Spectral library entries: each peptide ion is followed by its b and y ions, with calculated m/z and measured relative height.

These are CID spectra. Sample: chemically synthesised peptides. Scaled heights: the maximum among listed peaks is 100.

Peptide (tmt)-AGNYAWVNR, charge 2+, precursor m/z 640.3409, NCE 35
287.658; 4 y4++
289.162; 9 y2
301.207; 26 b1
358.229; 9 b2
388.230; 12 y3
472.272; 22 b3
490.241; 3 y8++
574.310; 19 y4
635.335; 9 b4
645.347; 7 y5
706.372; 100 b5
808.410; 17 y6
892.451; 85 b6
922.453; 13 y7
979.474; 46 y8
991.520; 59 b7
1105.563; 65 b8

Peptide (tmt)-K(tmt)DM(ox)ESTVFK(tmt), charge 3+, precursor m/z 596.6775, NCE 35
294.218; 3 b1++
351.731; 100 b2++
376.276; 11 y1
425.249; 4 b3++
489.770; 9 b4++
523.344; 41 y2
533.286; 9 b5++
543.789; 9 y7++
583.810; 7 b6++
601.302; 18 y8++
622.413; 14 y3
633.344; 11 b7++
702.455; 2 b2
706.878; 6 b8++
723.460; 11 y4
810.492; 15 y5
849.490; 1 b3
939.535; 3 y6
1086.570; 11 y7
1201.597; 1 y8

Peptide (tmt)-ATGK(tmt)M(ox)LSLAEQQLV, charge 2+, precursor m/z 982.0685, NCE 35
582.347; 2 b7++
638.889; 9 b8++
674.407; 4 b9++
738.928; 20 b10++
802.958; 13 b11++
816.534; 4 b4
866.987; 100 b12++
923.529; 80 b13++
1076.654; 4 b6
1163.686; 2 b7
1276.770; 4 b8
1347.807; 4 b9
1476.850; 4 b10

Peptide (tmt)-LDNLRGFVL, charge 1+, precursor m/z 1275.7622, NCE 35
458.281; 13 b2
572.324; 12 b3
591.361; 3 y5
685.408; 11 b4
704.445; 6 y6
818.488; 100 y7
841.509; 19 b5
898.531; 2 b6
933.515; 5 y8
1045.599; 6 b7
1144.668; 10 b8

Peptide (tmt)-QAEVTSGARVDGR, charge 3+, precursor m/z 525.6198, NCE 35
175.119; 2 y1
232.140; 35 y2
358.229; 2 b1
429.266; 3 b2
446.236; 2 y4
459.741; 1 y9++
509.275; 13 y10++
558.308; 9 b3
565.312; 2 b9++
609.315; 4 y12++
614.846; 1 b10++
657.377; 5 b4
672.359; 100 b11++
673.374; 82 y6
700.870; 3 b12++
758.425; 2 b5

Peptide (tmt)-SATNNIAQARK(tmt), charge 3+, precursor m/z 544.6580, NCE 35
188.642; 2 y1++
266.692; 4 y2++
302.211; 7 y3++
317.202; 15 b1
366.240; 11 y4++
376.276; 100 y1
388.239; 24 b2
401.758; 17 y5++
458.301; 22 y6++
489.287; 24 b3
532.377; 46 y2
572.343; 15 y8++
603.330; 35 b4
622.867; 30 y9++
628.849; 39 b10++
658.386; 28 y10++
717.373; 74 b5
731.473; 9 y4
802.510; 20 y5
830.457; 15 b6
901.494; 11 b7
915.594; 4 y6
1029.553; 4 b8

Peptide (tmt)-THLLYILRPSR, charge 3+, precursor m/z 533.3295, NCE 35
175.119; 19 y1
234.642; 14 b2++
291.184; 43 b3++
314.698; 14 y5++
331.218; 17 b1
347.726; 76 b4++
359.204; 38 y3
371.240; 10 y6++
429.258; 55 b5++
452.772; 14 y7++
468.277; 100 b2
485.800; 67 b6++
509.314; 40 y8++
515.305; 71 y4
542.342; 21 b7++
581.361; 60 b3
620.392; 52 b8++
628.389; 52 y5
634.385; 71 y10++
694.445; 40 b4
712.435; 64 b10++
741.473; 10 y6
857.508; 24 b5
904.536; 12 y7
970.592; 2 b6

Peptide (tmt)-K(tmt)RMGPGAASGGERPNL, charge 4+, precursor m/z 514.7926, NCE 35
386.239; 2 b7+++
409.918; 6 b8+++
415.212; 1 y8++
438.929; 5 b9+++
450.730; 3 y9++
457.936; 8 b10+++
476.943; 4 b11+++
486.249; 8 y10++
490.581; 100 y15+++
499.299; 7 y4
571.991; 3 b13+++
578.855; 4 b7++
587.428; 9 b1
614.373; 7 b8++
628.341; 2 y5
642.356; 6 b15+++
657.317; 4 y14++
685.363; 3 y6
686.400; 2 b10++
742.384; 4 y7
743.529; 2 b2
829.416; 2 y8

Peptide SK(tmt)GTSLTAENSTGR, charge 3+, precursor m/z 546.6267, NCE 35
175.119; 7 y1
232.140; 7 y2
302.187; 5 b4++
332.156; 1 y6++
333.188; 11 y3
345.703; 3 b5++
367.675; 2 y7++
402.245; 12 b6++
418.199; 15 y8++
420.220; 16 y4
445.297; 12 b2
452.769; 30 b7++
474.741; 11 y9++
488.287; 36 b8++
502.319; 7 b3
518.257; 12 y10++
534.263; 100 y5
552.809; 6 b9++
568.781; 2 y11++
597.291; 3 y12++
603.366; 14 b4
609.830; 18 b10++
653.346; 11 b11++
663.306; 56 y6
690.398; 10 b5
703.870; 11 b12++
732.381; 11 b13++
734.343; 53 y7
803.482; 11 b6
835.390; 35 y8
904.530; 2 b7
948.474; 3 y9
1035.506; 2 y10

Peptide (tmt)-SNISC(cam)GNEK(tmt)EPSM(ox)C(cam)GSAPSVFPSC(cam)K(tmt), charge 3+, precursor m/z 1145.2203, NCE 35
376.276; 6 y1
431.245; 6 b2
536.306; 12 y2
544.329; 6 b3
720.391; 100 y4
724.882; 18 b9++
763.371; 6 y12++
789.403; 29 b10++
791.392; 6 b5
867.460; 59 y5
881.446; 6 b12++
954.963; 12 b13++
962.456; 6 b7
966.528; 12 y6
1034.979; 6 b14++
1053.560; 12 y7
1063.490; 6 b15++
1091.499; 29 b8
1107.005; 35 b16++
1150.613; 35 y8
1172.081; 12 y17++
1221.650; 12 y9
1234.566; 12 b19++
1284.101; 24 b20++
1308.682; 12 y10
1322.135; 12 y20++
1357.635; 59 b21++
1365.703; 12 y11
1402.150; 12 y21++
1445.666; 12 y22++
1448.757; 6 b9
1525.734; 12 y12
1577.799; 29 b10
1856.854; 12 y15

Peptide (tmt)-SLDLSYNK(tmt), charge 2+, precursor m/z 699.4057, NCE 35
317.202; 10 b1
376.276; 9 y1
430.286; 8 b2
490.319; 11 y2
545.313; 100 b3
653.382; 16 y3
658.397; 15 b4
740.414; 28 y4
745.429; 12 b5
853.498; 86 y5
908.493; 6 b6
968.525; 18 y6
1022.536; 9 b7
1081.609; 10 y7

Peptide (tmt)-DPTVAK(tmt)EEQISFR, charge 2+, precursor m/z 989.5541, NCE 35
345.197; 4 b1
633.356; 1 y8++
650.362; 3 y5
668.875; 1 y9++
718.409; 2 y10++
728.906; 2 b9++
779.405; 3 y6
785.448; 2 b10++
817.459; 100 y12++
902.498; 2 b12++
908.447; 2 y7
1070.661; 1 b6
1199.704; 2 b7
1265.705; 1 y8
1328.746; 2 b8
1336.742; 3 y9
1633.911; 6 y12

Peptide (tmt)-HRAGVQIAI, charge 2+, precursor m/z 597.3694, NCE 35
203.139; 1 y2
326.198; 1 b4++
367.229; 7 b1
375.732; 8 b5++
439.762; 83 b6++
496.304; 52 b7++
523.330; 9 b2
531.822; 100 b8++
543.350; 2 y5
651.389; 1 b4
750.457; 5 b5
827.510; 5 y8
878.516; 12 b6
991.600; 4 b7
1062.637; 1 b8

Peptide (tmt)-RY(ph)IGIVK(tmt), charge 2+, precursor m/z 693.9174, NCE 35
376.276; 2 y1
475.344; 2 y2
588.428; 4 y3
629.301; 4 b2
645.450; 100 y4
912.491; 1 b5
1011.559; 2 b6